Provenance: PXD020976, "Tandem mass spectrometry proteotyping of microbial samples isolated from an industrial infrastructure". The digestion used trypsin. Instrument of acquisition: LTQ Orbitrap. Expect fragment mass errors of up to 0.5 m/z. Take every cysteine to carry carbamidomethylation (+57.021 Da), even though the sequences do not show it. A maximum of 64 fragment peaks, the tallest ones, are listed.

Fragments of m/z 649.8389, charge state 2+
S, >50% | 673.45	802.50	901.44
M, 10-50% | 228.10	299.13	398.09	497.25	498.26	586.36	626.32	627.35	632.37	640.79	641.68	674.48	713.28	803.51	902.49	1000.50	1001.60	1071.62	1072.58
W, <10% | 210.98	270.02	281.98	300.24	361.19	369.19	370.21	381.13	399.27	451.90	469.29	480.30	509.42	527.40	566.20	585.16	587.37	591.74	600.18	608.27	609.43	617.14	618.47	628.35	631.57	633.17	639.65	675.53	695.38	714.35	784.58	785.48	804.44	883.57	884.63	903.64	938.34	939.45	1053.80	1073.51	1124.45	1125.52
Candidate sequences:
* VQAVVESPQGER - confident, 99%
Modified residues: none | Error: +0.5 ppm | Cleavages seen: 8 of 11 | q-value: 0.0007 | Observed mass: 1297.663 Da | Stretches of unproven order: V1-Q2, P8-Q9, G10-E11
Peak annotations:
210.98 → b2-NH3+
228.10 → b2+
299.13 → b3+
361.19 → y3+
370.21 → a4+
381.13 → b4-NH3+
398.09 → b4+
399.27 → b4+ iso1
469.29 → a5+
480.30 → b5-NH3+
497.25 → b5+
498.26 → b5+ iso1
586.36 → y5+
587.37 → y5+ iso1
608.27 → b6-H2O+
609.43 → b6-NH3+
626.32 → b6+
627.35 → b6+ iso1
640.79 → p-H2O++
673.45 → y6+
674.48 → y6+ iso1
695.38 → b7-H2O+
713.28 → b7+
714.35 → b7+ iso1
802.50 → y7+
803.51 → y7+ iso1
883.57 → y8-H2O+
901.44 → y8+
902.49 → y8+ iso1
938.34 → b9+
1000.50 → y9+
1001.60 → y9+ iso1
1071.62 → y10+
1072.58 → y10+ iso1
1124.45 → b11+